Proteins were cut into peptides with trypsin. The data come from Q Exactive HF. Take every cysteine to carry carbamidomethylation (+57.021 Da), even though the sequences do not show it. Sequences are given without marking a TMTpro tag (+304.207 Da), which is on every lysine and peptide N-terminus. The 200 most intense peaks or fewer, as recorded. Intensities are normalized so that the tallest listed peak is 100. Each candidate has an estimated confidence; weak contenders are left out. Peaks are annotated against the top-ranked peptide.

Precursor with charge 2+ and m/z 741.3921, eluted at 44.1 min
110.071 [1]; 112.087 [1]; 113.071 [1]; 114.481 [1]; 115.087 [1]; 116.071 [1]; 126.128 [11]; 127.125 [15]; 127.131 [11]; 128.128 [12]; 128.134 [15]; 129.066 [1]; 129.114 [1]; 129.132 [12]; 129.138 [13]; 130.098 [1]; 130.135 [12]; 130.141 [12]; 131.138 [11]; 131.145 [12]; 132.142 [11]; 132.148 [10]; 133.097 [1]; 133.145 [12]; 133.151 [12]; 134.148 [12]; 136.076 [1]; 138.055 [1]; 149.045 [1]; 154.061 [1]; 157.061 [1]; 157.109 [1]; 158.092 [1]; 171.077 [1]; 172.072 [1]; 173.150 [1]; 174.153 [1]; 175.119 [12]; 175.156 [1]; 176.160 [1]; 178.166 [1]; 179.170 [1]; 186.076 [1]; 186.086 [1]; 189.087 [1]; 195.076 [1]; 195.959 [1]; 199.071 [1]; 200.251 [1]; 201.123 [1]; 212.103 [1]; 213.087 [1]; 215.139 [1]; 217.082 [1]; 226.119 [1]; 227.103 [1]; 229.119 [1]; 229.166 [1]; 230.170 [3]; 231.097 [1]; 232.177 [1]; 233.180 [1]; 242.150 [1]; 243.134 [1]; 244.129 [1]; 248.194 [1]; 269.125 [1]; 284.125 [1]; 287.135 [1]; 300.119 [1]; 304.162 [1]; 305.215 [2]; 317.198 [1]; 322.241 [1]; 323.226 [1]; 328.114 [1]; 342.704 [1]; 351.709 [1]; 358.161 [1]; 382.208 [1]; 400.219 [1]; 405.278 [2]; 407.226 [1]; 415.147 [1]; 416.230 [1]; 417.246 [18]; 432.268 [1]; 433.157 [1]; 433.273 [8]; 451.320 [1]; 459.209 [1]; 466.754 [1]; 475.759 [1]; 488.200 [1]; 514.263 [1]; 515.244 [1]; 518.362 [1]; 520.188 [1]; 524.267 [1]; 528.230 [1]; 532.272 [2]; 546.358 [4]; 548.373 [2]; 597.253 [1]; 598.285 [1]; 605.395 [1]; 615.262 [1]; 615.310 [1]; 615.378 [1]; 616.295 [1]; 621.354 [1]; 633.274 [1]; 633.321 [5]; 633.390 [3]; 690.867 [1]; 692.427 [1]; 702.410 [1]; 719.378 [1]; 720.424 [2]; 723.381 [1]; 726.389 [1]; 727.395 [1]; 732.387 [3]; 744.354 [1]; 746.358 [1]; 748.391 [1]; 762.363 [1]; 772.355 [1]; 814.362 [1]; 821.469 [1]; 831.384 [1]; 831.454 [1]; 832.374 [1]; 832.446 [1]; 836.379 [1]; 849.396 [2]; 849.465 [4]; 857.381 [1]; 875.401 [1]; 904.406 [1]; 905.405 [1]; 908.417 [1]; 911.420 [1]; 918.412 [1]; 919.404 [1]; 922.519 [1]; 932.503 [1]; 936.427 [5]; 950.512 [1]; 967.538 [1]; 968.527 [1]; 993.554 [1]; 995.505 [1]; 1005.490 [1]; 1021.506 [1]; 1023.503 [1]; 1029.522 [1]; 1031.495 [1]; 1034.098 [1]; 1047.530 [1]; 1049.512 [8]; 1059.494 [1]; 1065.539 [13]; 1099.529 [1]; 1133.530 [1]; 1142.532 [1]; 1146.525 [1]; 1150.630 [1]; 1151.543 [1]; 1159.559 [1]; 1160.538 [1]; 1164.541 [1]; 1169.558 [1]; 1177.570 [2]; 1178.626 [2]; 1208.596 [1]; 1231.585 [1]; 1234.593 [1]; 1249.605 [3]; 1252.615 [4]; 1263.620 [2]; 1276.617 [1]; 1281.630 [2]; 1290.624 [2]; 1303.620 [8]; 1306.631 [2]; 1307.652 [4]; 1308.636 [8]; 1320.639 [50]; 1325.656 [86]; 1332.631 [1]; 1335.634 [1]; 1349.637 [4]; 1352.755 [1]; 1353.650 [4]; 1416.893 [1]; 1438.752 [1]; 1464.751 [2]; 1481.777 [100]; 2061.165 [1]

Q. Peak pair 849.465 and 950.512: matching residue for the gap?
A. Gap 101.047: threonine (T), residue mass 101.048.

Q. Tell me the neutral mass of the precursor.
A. 1480.770 Da [(m/z − 1.00728) × 2].

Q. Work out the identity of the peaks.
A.
y(1) +R 175.119
y(2) +E 304.162
y(3) +L 417.246
y(4) +D 532.272
y(5) +T 633.321
y(6) +E 762.363
y(7) +S 849.396
y(8) +S 936.427
y(9) +L 1049.512
b(1) +Q 433.273
b(2) +L 546.358
b(3) +S 633.390
b(4) +S 720.424
b(5) +E 849.465
b(6) +T 950.512
b(7) +D 1065.539
b(8) +L 1178.626
y(1)-H2O 157.109
y(1)-NH3 158.092
y(2)-NH3 287.135
y(3)-NH3 400.219
y(4)-H2O 514.263
y(4)-NH3 515.244
y(5)-H2O 615.310
y(5)-NH3 616.295
y(6)-H2O 744.354
y(7)-H2O 831.384
y(7)-NH3 832.374
y(8)-H2O 918.412
y(8)-NH3 919.404
y(9)-H2O 1031.495
b(3)-H2O 615.378
b(4)-H2O 702.410
b(5)-H2O 831.454
b(5)-NH3 832.446
b(6)-H2O 932.503
b(7)-H2O 1047.530
a(1) 405.278
a(2) 518.362
a(3) 605.395
a(4) 692.427
a(5) 821.469
a(6) 922.519
a(8) 1150.630
precursor-H2O++ 732.387
precursor 1481.777
internal DLE 358.161
internal SETD 433.157
internal ETDL 459.209
imm(R-NH3) 112.087
imm(R) 129.114
cleaved tag 305.215
reporter ion 126.128
reporter ion 127.125
reporter ion 127.131
reporter ion 128.128
reporter ion 128.134
reporter ion 129.132
reporter ion 129.138
reporter ion 130.135
reporter ion 130.141
reporter ion 131.138
reporter ion 131.145
reporter ion 132.142
reporter ion 132.148
reporter ion 133.145
reporter ion 133.151
reporter ion 134.148

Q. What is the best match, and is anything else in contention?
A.
1. QLSSETDLER (0.99)